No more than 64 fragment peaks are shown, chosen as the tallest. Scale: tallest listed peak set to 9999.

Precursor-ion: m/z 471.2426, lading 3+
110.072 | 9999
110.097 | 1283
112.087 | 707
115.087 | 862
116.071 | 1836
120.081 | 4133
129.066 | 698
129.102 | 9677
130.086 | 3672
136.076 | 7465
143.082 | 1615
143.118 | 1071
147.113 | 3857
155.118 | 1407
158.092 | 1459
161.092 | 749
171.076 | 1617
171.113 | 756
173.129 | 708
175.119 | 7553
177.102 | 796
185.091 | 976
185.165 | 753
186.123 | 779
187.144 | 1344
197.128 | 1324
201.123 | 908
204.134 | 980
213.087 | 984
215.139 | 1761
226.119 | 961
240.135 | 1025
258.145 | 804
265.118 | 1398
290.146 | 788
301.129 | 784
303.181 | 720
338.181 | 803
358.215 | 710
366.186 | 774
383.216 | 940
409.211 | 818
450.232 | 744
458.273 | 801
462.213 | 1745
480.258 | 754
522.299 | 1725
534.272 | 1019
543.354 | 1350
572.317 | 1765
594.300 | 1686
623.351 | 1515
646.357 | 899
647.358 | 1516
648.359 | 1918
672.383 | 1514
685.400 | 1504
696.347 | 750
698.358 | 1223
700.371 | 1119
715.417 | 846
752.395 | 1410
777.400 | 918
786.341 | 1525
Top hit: unassigned
Precursor neutral mass: 1410.706 Da

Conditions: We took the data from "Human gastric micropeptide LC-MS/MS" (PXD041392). The sample was taken from Homo sapiens. Sample details: extract: 3-10 kDa ultrafiltration fraction. Proteins were digested with trypsin. Instrument used: Orbitrap Fusion Lumos. Fragmentation used: HCD.